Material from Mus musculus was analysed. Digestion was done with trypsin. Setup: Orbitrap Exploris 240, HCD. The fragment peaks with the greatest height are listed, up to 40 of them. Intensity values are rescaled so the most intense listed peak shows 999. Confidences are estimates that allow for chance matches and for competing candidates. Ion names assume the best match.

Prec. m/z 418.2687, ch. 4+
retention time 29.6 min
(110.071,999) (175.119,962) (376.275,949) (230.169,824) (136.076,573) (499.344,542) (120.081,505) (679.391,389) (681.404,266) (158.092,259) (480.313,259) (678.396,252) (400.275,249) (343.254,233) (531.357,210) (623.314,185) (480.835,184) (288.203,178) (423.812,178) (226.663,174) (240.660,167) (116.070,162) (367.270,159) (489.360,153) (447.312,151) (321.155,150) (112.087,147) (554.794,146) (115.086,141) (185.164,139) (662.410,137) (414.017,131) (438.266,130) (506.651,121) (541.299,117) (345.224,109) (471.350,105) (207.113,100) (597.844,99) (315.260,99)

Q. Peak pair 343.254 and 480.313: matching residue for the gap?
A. It works out to 137.059, which fits histidine (H) (residue mass 137.059).

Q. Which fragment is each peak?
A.
376.275	y1 +K[+229.1629]
367.270	y2 2+ +K[+229.1629]
423.812	y3 2+ +L
480.835	y4 2+ +N
531.357	y5 2+ +T
343.254	b1 +[+229.1629]-I
480.313	b2 +H
240.660	b2 2+
315.260	a1
414.017	p-NH3 4+
110.071	imm H
230.169	intact tag

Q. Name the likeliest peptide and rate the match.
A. [+229.1629]-IHETNLK[+229.1629]K[+229.1629]
Confidence: 0.99

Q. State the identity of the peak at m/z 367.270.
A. m/z 367.270 represents y2 2+, namely the last 2 residues (KK), charge 2+.